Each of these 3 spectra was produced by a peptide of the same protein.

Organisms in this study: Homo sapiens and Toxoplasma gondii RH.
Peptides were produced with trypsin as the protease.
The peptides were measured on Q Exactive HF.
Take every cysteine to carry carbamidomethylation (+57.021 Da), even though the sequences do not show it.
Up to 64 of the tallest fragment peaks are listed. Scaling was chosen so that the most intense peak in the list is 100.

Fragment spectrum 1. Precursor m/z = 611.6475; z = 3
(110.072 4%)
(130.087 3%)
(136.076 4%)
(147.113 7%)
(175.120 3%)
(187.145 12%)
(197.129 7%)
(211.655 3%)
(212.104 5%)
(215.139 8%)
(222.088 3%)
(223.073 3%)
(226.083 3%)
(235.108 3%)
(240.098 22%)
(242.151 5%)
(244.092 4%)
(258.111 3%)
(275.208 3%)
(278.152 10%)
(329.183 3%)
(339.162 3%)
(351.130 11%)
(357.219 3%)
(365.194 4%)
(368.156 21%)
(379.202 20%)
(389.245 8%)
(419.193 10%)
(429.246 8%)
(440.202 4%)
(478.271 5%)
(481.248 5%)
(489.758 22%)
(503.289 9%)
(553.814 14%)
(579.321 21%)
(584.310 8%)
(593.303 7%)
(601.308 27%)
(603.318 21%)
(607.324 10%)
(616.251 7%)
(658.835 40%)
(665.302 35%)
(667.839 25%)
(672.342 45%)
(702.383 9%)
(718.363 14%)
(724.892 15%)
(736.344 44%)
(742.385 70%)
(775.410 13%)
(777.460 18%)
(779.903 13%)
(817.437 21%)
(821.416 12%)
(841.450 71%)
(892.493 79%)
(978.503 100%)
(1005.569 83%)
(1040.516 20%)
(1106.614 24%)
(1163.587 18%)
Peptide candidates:
- EQQLENLHVYTVTMK - 99%
Matched peaks: 147.11: y_1, 278.15: y_2, 379.20: y_3, 478.27: y_4, 579.32: y_5, 742.39: y_6, 841.45: y_7, 978.50: y_8, 489.76: y_8^2, 603.32: y_10^2, 667.84: y_11^2, 258.11: b_2, 130.09: y_1-NH3, 658.84: y_11-H2O^2, 779.90: y_13-NH3^2, 240.10: b_2-H2O, 368.16: b_3-H2O, 481.25: b_4-H2O, 226.08: internal-EN-H2O, 242.15: internal-QL, 244.09: internal-EN, 365.19: internal-NLH, 110.07: H immonium, 136.08: Y immonium

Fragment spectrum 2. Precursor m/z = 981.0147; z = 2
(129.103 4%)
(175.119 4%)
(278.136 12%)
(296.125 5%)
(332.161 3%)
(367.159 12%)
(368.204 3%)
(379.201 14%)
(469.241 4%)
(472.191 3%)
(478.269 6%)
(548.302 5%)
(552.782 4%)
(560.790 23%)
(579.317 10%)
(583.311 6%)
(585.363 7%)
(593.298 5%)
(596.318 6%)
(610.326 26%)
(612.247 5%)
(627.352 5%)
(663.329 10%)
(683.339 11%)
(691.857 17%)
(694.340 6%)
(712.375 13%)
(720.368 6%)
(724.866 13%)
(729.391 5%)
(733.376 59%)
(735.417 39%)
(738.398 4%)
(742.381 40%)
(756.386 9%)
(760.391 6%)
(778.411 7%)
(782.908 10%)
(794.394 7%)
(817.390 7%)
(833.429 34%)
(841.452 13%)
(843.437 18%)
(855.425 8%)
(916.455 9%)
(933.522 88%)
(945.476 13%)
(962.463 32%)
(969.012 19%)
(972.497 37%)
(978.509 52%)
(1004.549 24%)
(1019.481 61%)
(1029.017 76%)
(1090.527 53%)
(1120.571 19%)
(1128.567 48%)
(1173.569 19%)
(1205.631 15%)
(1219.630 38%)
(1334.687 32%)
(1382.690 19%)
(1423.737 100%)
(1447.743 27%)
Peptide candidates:
- KEQQLENLHVYTVTMK - 99%
Matched peaks: 379.20: y_3, 478.27: y_4, 579.32: y_5, 742.38: y_6, 841.45: y_7, 978.51: y_8, 1205.63: y_10, 1334.69: y_11, 1447.74: y_12, 627.35: b_5, 756.39: b_6, 1120.57: b_9, 560.79: b_9^2, 1219.63: b_10, 610.33: b_10^2, 1382.69: b_11, 691.86: b_11^2, 129.10: y_1-H2O, 843.44: y_14-H2O^2, 683.34: b_11-NH3^2, 733.38: b_12-H2O^2, 782.91: b_13-H2O^2, 833.43: b_14-H2O^2, 972.50: precursor-NH3^2, 332.16: internal-VTM

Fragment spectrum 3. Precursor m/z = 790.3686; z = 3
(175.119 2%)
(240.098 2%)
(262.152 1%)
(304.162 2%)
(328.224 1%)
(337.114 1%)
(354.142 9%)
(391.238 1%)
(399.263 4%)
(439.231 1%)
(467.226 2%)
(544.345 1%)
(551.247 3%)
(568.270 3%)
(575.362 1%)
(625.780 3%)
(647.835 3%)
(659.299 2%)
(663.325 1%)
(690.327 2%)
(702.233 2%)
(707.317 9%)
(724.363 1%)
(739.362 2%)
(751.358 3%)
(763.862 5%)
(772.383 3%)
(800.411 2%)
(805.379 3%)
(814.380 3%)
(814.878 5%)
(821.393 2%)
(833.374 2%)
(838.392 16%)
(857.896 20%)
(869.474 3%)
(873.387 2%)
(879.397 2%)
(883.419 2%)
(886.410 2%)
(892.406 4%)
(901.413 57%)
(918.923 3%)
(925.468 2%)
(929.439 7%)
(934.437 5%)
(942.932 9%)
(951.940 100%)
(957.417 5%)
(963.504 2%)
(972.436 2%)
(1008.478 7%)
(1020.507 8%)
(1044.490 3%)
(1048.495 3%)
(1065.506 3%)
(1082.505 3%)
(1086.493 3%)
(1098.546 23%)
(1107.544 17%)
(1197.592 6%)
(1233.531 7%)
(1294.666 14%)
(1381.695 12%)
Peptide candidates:
- (pyro)-QQNLTSSTLYFQCRPEEER - 99%
Matched peaks: 175.12: y_1, 304.16: y_2, 659.30: y_5, 625.78: y_9^2, 707.32: y_10^2, 763.86: y_11^2, 814.38: y_12^2, 857.90: y_13^2, 901.41: y_14^2, 951.94: y_15^2, 1008.48: y_16^2, 1065.51: y_17^2, 240.10: b_2, 354.14: b_3, 467.23: b_4, 568.27: b_5, 957.42: y_7-H2O, 1233.53: y_9-NH3, 805.38: y_12-H2O^2, 892.41: y_14-H2O^2, 942.93: y_15-H2O^2, 337.11: b_3-NH3, 551.25: b_5-NH3, 439.23: a_4, 814.88: y_12^2 13C

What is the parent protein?
SAG-related sequence protein SRS48K (TGVEG_441960, V4YIR2, Toxoplasma gondii).

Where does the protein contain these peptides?
KEQQLENLHVYTVTMK (122-137), EQQLENLHVYTVTMK (123-137), QQNLTSSTLYFQCRPEEER (138-156).

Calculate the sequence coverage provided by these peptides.
35 of its 375 residues (9%).